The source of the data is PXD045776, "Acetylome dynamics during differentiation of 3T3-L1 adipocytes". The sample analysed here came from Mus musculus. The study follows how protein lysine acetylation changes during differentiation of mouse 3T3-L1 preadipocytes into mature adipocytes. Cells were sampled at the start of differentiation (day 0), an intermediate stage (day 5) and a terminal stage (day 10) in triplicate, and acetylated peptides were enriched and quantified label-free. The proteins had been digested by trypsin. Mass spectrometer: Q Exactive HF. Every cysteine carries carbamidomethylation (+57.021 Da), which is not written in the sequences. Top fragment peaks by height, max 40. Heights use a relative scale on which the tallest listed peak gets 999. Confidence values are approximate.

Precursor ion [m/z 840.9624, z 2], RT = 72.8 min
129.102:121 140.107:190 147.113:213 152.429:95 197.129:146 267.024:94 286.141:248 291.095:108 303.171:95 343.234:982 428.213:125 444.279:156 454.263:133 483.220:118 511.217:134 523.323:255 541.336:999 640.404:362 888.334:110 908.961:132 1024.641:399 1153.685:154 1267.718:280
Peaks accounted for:
541.336,y5
343.234,y3
1024.641,y9
640.404,y6
1267.718,y11
523.323,y5-H2O
286.141,b3
147.113,y1
444.279,y4
1153.685,y10
197.129,internal VP
511.217,b5-NH3
428.213,internal NEK(prop)
129.102,y1-H2O
Leading candidate: DGLQNEK(prop)SIVPTPVK (strong)
Precursor mass error: +0.5 ppm
Share of listed intensity explained: 81%
Backbone bonds with an ion: 9 of 14
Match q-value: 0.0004
Organism: Mus musculus
Order not shown by the fragments: D1-L3, K7-I9, P13-V14